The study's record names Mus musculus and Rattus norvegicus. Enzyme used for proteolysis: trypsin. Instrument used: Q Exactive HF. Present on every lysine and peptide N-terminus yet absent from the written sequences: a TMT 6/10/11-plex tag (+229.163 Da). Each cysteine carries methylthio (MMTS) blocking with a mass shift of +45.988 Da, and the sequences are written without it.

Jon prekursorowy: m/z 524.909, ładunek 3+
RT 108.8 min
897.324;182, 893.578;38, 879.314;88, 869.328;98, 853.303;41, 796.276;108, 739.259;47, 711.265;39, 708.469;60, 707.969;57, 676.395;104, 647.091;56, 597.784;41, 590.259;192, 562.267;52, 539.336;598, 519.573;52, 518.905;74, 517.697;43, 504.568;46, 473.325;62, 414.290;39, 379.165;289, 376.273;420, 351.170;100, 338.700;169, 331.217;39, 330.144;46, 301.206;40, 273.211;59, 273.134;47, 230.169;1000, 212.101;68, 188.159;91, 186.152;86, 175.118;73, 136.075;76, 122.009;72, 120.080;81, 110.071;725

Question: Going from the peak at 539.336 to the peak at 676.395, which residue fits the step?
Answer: gap=137.059; residue=histidine (H); residue mass=137.059

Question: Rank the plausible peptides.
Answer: {"CPNCGTHYK": "near certain"}

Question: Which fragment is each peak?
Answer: 376.273: y_1, 539.336: y_2, 676.395: y_3, 338.700: y_3^2, 597.784: y_8^2, 379.165: b_1, 590.259: b_3, 739.259: b_4, 796.276: b_5, 897.324: b_6, 517.697: b_7^2, 879.314: b_6-H2O, 351.170: a_1, 562.267: a_3, 711.265: a_4, 869.328: a_6, 518.905: prec-H2O^3, 212.101: int(PN), 110.071: imm. H, 136.075: imm. Y, 230.169: cleaved tag

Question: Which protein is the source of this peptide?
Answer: Cytochrome c oxidase subunit 5B, mitochondrial (Cox5b, P19536, Mus musculus), residues 112 to 120 (other genes whose proteins hold it: 2).

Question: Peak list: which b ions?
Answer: b1, b3, b4, b5, b6 and b7.